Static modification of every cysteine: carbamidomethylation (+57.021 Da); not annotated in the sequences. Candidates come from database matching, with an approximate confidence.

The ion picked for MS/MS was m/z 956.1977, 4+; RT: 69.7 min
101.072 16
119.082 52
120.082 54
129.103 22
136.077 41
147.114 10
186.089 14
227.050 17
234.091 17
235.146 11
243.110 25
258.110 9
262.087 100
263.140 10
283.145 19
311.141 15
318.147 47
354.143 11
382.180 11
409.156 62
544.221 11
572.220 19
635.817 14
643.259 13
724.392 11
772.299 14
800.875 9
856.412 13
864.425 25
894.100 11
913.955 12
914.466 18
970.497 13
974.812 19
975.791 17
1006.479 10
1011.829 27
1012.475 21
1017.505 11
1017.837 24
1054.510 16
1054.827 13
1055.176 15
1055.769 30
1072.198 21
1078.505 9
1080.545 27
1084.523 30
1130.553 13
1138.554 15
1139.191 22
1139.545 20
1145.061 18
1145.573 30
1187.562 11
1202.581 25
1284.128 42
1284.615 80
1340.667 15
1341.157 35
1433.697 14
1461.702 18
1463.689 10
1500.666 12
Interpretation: TCFYAEQGGQIYDEGYLVKVDDSSEDKTEFTVK
Conf.: high
Mods: only the fixed ones
Calculated monoisotopic mass: 3820.7302 Da
Precursor error: +8.2 ppm
Share of listed intensity explained: 59%
Cleavages seen: 18 of 32
Measured neutral mass: 3820.762 Da
Marked peaks:
- 147.114: y1
- 724.392: y6
- 635.817: y11²⁺
- 1500.666: y13
- 864.425: y15²⁺
- 913.955: y16²⁺
- 970.497: y17²⁺
- 1080.545: y19²⁺
- 1145.061: y20²⁺
- 1202.581: y21²⁺
- 1284.128: y22²⁺
- 856.412: y22³⁺
- 1340.667: y23²⁺
- 894.100: y23³⁺
- 1461.702: y26²⁺
- 974.812: y26³⁺
- 1017.505: y27³⁺
- 1138.554: y30³⁺
- 1187.562: y31³⁺
- 262.087: b2
- 409.156: b3
- 572.220: b4
- 643.259: b5
- 772.299: b6
- 129.103: y1-H2O
- 234.091: a2
- 544.221: a4
- 186.089: QG internal
- 243.110: QGG internal
- 258.110: EQ internal
- 283.145: FY-CO internal
- 311.141: FY internal
- 382.180: FYA internal
- 101.072: Q immonium
- 120.082: F immonium
- 136.077: Y immonium
- 1017.837: y27³⁺ isotope
- 1145.573: y20²⁺ isotope

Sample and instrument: Sample origin: Homo sapiens. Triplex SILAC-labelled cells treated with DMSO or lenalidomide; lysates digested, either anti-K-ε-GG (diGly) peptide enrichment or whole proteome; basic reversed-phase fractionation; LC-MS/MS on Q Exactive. Recorded for this sample: extract: whole proteome; method: triplex SILAC (light/medium/heavy), basic reversed-phase fractionation, Q Exactive; silac mix: light DMSO, medium lenalidomide 1 uM, heavy lenalidomide 10 uM; fraction: 23. Proteins were proteolysed with trypsin. Spectra were acquired by HCD fragmentation.